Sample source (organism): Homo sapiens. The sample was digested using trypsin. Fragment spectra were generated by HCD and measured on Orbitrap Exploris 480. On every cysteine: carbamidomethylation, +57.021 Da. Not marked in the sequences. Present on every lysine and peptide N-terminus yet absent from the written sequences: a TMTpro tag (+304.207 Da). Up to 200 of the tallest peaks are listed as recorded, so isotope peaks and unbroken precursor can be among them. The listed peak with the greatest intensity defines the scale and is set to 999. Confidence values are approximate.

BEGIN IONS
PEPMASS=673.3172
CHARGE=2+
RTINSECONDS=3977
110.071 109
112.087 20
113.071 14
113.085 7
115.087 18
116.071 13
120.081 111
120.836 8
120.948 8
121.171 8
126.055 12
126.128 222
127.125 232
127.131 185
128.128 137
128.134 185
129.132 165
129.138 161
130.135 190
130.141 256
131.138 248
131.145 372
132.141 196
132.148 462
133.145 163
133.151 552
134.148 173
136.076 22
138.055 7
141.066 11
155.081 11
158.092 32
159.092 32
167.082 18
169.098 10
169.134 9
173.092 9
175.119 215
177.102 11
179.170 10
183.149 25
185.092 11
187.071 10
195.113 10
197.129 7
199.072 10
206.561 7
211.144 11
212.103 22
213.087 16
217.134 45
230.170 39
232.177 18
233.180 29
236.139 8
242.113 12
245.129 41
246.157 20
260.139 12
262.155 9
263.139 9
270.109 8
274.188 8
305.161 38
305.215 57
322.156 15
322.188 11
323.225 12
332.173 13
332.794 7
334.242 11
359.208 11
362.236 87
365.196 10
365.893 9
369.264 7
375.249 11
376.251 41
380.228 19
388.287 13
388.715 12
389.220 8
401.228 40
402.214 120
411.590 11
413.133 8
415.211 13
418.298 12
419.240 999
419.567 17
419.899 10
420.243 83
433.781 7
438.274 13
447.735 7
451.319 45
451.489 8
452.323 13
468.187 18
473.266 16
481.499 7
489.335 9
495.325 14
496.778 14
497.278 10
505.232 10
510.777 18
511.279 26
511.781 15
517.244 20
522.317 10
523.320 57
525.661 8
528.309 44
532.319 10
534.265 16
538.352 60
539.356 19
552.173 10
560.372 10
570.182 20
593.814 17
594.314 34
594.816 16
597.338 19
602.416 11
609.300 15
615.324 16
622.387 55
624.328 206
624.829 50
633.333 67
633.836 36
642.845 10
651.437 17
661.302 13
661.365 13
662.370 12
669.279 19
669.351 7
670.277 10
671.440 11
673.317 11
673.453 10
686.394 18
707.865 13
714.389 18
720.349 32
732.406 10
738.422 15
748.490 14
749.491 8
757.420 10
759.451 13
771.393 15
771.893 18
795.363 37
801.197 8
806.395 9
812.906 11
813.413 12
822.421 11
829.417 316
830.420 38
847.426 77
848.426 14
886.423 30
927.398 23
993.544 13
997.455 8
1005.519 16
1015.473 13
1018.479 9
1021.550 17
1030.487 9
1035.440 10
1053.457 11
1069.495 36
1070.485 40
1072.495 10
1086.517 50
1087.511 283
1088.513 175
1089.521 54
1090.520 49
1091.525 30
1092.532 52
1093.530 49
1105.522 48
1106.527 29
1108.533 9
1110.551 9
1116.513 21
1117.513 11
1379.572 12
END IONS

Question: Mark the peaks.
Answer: 175.119 y1 +R, 322.188 y2 +F, 419.240 y3 +P, 534.265 y4 +D, 720.349 y5 +W, 362.236 b1 +G, 927.398 b5, 158.092 y1-NH3, 305.161 y2-NH3, 401.228 y3-H2O, 402.214 y3-NH3, 517.244 y4-NH3, 886.423 y7-H3PO4, 528.309 b3-H3PO4, 714.389 b4-H3PO4, 829.417 b5-H3PO4, 334.242 a1, 624.328 prec-H3PO4(2+), 673.317 prec(2+), 185.092 int. DP-CO, 213.087 int. DP, 217.134 int. PF-CO, 245.129 int. PF, 112.087 immonium R-NH3, 120.081 immonium F, 159.092 immonium W, 305.215 intact tag, 126.128 tag reporter, 127.125 tag reporter, 127.131 tag reporter, 128.128 tag reporter, 128.134 tag reporter, 129.132 tag reporter, 129.138 tag reporter, 130.135 tag reporter, 130.141 tag reporter, 131.138 tag reporter, 131.145 tag reporter, 132.141 tag reporter, 132.148 tag reporter, 133.145 tag reporter, 133.151 tag reporter, 134.148 tag reporter, 420.243 y3 M+1, 624.829 prec-H3PO4(2+) M+1, 830.420 b5-H3PO4 M+1

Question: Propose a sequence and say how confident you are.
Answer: GPS(+79.97)WDPFR
Match confidence: 0.99

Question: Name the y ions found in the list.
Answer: y1, y2, y3, y4 and y5.

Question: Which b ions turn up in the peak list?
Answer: b1 and b5.

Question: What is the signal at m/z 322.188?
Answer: m/z 322.188 is y2: the last 2 residues (FR), charge 1+.